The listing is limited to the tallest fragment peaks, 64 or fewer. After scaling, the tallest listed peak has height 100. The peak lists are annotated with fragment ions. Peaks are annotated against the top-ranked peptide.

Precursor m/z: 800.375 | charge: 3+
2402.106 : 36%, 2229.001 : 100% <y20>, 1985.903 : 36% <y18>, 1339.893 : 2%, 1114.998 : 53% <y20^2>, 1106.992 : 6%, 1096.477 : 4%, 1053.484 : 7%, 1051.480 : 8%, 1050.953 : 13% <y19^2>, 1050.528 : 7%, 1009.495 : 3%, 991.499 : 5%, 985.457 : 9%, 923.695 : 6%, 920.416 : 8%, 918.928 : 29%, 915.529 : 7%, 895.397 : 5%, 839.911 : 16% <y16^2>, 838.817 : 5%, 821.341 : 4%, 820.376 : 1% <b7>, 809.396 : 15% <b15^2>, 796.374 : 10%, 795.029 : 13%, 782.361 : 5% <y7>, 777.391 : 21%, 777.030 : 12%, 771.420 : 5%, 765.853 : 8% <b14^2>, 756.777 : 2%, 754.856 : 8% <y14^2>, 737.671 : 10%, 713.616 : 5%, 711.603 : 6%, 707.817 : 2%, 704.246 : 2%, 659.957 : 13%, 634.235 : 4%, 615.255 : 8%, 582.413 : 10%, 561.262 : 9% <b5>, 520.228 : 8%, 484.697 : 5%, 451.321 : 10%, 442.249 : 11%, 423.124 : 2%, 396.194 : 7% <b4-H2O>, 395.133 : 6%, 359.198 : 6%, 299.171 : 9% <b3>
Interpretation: AVQDFC[Carbamidomethyl]VADLKGPESPAGYSC[Carbamidomethyl]K
Confidence in the match: 90%
Modified residues: carbamidomethylation on C6 and carbamidomethylation on C21 | Formula: C103H159N27O35S2 | Monoisotopic mass: 2398.0933 Da | Bond coverage: 9 of 21 | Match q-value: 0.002 | Observed mass: 2398.103 Da

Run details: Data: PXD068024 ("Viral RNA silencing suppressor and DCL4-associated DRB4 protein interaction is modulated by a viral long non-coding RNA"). The biological source of the sample is Nicotiana benthamiana. Recorded for this sample: material: leaf; treatment: TurboID-EYFP-p14 (bait); extract: streptavidin enrichment of biotinylated proteins; dose: 200 µM biotin; time: 40 h post-infiltration plus 6 h biotin; method: timsTOF Pro 2, DDA. Digested with trypsin.